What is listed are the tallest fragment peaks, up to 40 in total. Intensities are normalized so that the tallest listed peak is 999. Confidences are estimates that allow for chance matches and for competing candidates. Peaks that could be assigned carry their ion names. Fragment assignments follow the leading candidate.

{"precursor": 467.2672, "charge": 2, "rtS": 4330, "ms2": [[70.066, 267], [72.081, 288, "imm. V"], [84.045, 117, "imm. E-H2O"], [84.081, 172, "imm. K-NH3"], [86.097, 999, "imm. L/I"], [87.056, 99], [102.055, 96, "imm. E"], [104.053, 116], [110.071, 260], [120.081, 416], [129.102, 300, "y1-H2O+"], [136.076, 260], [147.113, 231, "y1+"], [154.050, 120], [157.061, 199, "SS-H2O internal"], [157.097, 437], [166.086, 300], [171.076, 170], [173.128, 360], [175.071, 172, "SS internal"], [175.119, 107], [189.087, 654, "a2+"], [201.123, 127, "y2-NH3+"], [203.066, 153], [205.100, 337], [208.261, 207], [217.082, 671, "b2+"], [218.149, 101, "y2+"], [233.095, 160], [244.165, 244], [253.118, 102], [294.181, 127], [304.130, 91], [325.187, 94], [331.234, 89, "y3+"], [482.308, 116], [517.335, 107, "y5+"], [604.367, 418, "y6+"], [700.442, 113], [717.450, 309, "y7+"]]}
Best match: SEISSVLAK
Confidence: 99%
Mods: none | Precursor mass error: +2.1 ppm | Share of listed intensity explained: 52% | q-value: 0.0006 | Order not fixed by the main ion series: S1-E2, S5-V6

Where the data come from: Derived from Mus musculus. Protease for the digest: trypsin. How were the ions fragmented? By HCD.